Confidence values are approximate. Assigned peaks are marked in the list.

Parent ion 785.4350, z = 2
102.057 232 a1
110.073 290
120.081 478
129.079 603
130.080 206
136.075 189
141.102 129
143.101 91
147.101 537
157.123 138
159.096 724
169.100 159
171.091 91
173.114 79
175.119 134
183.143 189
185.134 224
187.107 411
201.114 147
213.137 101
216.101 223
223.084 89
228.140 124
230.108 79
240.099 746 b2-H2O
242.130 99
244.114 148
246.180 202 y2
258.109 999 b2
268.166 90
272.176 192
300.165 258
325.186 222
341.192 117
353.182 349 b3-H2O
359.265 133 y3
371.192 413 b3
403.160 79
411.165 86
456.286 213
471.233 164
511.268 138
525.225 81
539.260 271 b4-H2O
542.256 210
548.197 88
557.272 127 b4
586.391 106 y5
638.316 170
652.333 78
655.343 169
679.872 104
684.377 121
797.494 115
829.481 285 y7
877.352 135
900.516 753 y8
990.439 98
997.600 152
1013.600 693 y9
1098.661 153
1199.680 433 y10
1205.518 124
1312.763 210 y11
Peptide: EQLWLANENLIVK (very high, 99%)
Mods: none
Calculated mass: 1568.8562 Da
Explained intensity: 40%
From protein: IQ motif containing GTPase activating protein 3 (IQGAP1, A0A8V0WZC4)
Position in protein: 771-783
Observed mass: 1568.855 Da

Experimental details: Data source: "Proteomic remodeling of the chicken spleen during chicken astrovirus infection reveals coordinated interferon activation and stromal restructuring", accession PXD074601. The analysed material came from Gallus gallus. Experimental condition: strain: specific-pathogen-free White Leghorn; material: spleen; time: 4 days post-infection. The digest was prepared with trypsin. Instrument | Q Exactive.